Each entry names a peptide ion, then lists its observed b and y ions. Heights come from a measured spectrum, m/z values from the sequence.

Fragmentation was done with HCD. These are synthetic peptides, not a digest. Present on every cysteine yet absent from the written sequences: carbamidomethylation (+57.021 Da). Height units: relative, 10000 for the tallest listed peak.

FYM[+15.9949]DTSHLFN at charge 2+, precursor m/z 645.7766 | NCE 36
```text
  (133.061;10000) <y1+>
  (280.129;6157) <y2+>
  (311.139;5972) <b2+>
  (449.674;2211) <b7++>
  (458.174;2168) <b3+>
  (530.272;4893) <y4+>
  (573.201;965) <b4+>
  (617.304;2079) <y5+>
  (718.352;2269) <y6+>
  (761.281;1052) <b6+>
  (833.379;3784) <y7+>
  (898.340;2159) <b7+>
  (980.414;4290) <y8+>
  (1011.424;1283) <b8+>
  (1143.478;467) <y9+>
```

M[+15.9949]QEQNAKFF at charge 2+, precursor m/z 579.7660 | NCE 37
```text
  (166.086;6562) <y1+>
  (276.101;8013) <b2+>
  (313.155;10000) <y2+>
  (405.144;5532) <b3+>
  (441.250;4319) <y3+>
  (512.287;1156) <y4+>
  (533.202;2167) <b4+>
  (626.330;1060) <y5+>
  (647.245;1769) <b5+>
  (754.388;768) <y6+>
  (846.377;467) <b7+>
  (883.431;1163) <y7+>
```

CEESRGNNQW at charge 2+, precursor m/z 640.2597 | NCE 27
```text
  (205.097;3943) <y1+>
  (290.081;5474) <b2+>
  (333.156;1270) <y2+>
  (417.164;456) <b7++>
  (419.123;2423) <b3+>
  (447.199;483) <y3+>
  (474.185;5352) <b8++>
  (506.155;444) <b4+>
  (538.215;10000) <b9++>
  (618.263;371) <y5+>
  (662.256;1600) <b5+>
  (719.278;814) <b6+>
  (774.364;752) <y6+>
  (833.321;3728) <b7+>
  (861.396;2925) <y7+>
  (947.364;6460) <b8+>
  (990.439;5400) <y8+>
  (1075.422;7363) <b9+>
  (1119.481;627) <y9+>
```

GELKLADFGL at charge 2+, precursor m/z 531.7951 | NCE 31
```text
  (132.102;9009) <y1+>
  (187.071;3113) <b2+>
  (189.123;10000) <y2+>
  (300.155;1962) <b3+>
  (336.192;1396) <y3+>
  (364.203;192) <b7++>
  (428.250;1478) <b4+>
  (451.219;322) <y4+>
  (522.256;185) <y5+>
  (541.334;3169) <b5+>
  (612.372;2673) <b6+>
  (635.340;480) <y6+>
  (727.398;7944) <b7+>
  (763.435;2468) <y7+>
  (874.467;1920) <b8+>
  (876.519;2522) <y8+>
  (931.488;3074) <b9+>
```